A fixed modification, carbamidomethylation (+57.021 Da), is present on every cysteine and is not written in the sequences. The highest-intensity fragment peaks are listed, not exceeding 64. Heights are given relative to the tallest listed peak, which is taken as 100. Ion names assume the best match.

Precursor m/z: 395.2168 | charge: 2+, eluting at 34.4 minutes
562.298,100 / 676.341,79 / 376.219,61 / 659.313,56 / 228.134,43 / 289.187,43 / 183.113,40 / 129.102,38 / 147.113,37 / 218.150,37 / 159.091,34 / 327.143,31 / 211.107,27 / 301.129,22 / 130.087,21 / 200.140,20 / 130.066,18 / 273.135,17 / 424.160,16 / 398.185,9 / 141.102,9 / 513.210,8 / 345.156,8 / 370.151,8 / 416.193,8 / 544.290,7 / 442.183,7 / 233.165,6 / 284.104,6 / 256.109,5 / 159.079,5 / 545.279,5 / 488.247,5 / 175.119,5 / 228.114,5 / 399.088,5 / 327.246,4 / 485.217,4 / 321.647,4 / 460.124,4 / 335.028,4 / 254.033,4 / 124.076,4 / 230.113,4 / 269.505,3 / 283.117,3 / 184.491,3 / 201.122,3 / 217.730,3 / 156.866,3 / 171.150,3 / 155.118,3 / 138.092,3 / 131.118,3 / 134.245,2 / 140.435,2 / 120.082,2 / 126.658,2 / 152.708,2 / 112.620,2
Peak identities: 129.102 y1-H2O, 130.087 y1-NH3, 147.113 y1, 159.091 imm(W), 200.140 a2, 201.122 y2-NH3, 211.107 b2-NH3, 218.150 y2, 228.134 b2, 230.113 int SAA, 273.135 int NW-CO, 289.187 y3, 301.129 int NW, 327.143 int WSA-H2O, 345.156 int WSA, 376.219 y4, 416.193 int WSAA, 544.290 y5-H2O, 562.298 y5, 659.313 y6-NH3, 676.341 y6
Proposed peptide: INWSAAK (99%)
Molecular formula: C36H56N10O10
Protein's organism: Homo sapiens

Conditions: Species: Homo sapiens. The spectra were recorded with HCD fragmentation.